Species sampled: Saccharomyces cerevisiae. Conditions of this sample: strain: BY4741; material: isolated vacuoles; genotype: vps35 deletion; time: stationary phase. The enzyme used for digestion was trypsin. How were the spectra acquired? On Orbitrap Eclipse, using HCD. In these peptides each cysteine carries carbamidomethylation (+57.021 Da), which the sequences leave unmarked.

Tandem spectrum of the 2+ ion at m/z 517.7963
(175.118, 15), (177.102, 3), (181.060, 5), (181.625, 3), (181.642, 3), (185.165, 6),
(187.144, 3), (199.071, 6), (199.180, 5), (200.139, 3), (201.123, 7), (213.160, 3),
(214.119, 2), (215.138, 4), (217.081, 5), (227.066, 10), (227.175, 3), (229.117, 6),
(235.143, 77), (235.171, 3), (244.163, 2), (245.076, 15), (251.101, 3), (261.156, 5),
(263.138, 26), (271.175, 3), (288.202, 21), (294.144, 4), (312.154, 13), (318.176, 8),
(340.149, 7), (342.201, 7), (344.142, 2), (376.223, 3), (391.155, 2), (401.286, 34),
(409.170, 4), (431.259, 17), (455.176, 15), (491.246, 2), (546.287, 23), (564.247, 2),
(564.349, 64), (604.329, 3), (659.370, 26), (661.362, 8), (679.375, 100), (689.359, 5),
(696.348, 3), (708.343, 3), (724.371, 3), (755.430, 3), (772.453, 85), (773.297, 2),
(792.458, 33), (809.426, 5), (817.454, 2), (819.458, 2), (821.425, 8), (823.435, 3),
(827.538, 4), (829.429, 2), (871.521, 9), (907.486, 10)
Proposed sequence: YVLLDLGNK (high)
Modified residues: none
Chemical formula: C48H79N11O14
Mass error: -2.7 ppm
Bond coverage: 7 of 8
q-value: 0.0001
Protein: rRNA biogenesis protein RRP5 (RRP5, Q05022)
Position in protein: 1102-1110
Measured neutral mass: 1033.578 Da
Identified fragments:
235.143: a2
261.156: y2
263.138: b2
318.176: y3
342.201: int. LLD
376.223: b3
431.259: y4
546.287: y5
604.329: b5
659.370: y6
755.430: y7-NH3
772.453: y7
871.521: y8
Further peaks fit a co-eluting peptide: EDIDYLLR [z=2] - y1 175.118, b2 245.076, y2 288.202, y3 401.286, y4 564.349, y5 679.375, y6 792.458, y7 907.486